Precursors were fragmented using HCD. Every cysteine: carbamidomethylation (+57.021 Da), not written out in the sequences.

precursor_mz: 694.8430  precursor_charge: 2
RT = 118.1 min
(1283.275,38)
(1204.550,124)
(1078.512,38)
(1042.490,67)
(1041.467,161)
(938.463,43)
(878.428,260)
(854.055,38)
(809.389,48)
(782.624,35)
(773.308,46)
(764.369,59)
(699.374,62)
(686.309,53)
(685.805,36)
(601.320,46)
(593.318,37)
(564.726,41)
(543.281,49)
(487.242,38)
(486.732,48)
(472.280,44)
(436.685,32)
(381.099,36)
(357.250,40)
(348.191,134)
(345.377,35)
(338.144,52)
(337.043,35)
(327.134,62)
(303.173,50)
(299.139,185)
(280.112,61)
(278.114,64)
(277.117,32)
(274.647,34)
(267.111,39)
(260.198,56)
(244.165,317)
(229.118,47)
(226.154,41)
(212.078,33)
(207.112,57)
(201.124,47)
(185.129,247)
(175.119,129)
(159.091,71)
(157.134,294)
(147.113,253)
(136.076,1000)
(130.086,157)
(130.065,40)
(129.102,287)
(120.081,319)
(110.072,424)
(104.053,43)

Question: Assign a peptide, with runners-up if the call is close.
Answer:
* LAYYNYEDLPK (0.99)

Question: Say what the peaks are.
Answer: 136.076 is imm. Y; 244.165 is y2; 157.134 is a2; 129.102 is y1-H2O; 878.428 is y7; 147.113 is y1; 185.129 is b2; 299.139 is internal YY-CO; 130.086 is y1-NH3; 348.191 is b3; 1204.550 is y9; 278.114 is internal YN; 327.134 is internal YY; 201.124 is internal DL-CO; 229.118 is internal DL; 601.320 is y5; 472.280 is y4; 226.154 is y2-H2O; 357.250 is y3